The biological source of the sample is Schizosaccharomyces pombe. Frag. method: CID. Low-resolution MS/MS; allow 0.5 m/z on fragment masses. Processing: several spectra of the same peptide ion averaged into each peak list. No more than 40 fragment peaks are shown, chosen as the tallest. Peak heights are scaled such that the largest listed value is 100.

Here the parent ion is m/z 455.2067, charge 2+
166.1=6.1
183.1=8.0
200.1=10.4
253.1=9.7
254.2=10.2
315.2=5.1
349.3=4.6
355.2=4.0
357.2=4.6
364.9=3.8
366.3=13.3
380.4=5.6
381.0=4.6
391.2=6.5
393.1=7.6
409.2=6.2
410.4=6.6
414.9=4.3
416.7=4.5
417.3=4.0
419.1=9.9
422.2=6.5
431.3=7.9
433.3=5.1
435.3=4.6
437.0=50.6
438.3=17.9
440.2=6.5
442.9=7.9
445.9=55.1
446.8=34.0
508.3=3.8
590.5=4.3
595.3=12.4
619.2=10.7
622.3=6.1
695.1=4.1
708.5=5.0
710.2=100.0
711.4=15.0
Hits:
1. AQDSDFAR | 95%
PTMs: none
Monoisotopic mass: 908.3988 Da
Matched intensity: 41%
Protein's organism: Schizosaccharomyces pombe
Order not shown by the fragments: A1-Q2, F6-R8
Assignments: 183.1: b2-17, 200.1: b2, 315.2: b3, 393.1: y3, 445.9: prec-18(2+), 508.3: y4, 595.3: y5, 710.2: y6